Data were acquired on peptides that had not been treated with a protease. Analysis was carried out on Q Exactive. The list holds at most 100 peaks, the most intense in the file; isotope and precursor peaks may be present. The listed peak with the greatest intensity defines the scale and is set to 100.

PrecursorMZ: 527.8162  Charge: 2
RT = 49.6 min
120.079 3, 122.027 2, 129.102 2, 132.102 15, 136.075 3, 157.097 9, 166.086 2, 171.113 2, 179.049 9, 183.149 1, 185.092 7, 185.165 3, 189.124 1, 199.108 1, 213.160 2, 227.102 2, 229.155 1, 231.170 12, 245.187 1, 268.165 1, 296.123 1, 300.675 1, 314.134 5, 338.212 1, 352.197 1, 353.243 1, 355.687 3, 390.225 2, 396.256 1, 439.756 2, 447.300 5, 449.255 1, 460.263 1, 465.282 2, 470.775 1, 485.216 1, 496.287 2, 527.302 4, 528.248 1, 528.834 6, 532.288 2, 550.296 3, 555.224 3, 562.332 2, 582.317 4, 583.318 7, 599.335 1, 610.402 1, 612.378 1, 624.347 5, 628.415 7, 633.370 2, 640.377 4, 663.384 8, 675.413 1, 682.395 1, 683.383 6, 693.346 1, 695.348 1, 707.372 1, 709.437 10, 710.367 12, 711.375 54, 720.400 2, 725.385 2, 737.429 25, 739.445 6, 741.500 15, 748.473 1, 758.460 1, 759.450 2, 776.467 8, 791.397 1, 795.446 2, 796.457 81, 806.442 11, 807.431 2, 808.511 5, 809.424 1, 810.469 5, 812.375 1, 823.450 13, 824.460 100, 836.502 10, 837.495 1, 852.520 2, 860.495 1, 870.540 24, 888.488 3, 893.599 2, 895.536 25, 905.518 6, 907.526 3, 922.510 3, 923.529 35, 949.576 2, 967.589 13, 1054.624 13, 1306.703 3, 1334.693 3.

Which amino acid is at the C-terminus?
L/I, that is, leucine or isoleucine.

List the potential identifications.
1) SPELRQLVL | confident, 99%

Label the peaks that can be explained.
b7 = 824.46, b6 = 711.38, b8 = 923.53, a8 = 895.54, internal-PELRQL = 737.43, y7 = 870.54, y1 = 132.10, y6 = 741.50, parent = 1054.62, y8 = 967.59, y2 = 231.17, a2 = 157.10, y5 = 628.42, b2 = 185.09, b5 = 583.32, b8-H2O = 905.52, a6 = 683.38, b3 = 314.13, internal-PELRQ = 624.35, internal-PELR = 496.29, b7-NH3 = 807.43, y2-H2O = 213.16, internal-PE = 227.10, y8-H2O = 949.58, internal-PE-CO = 199.11, b3-H2O = 296.12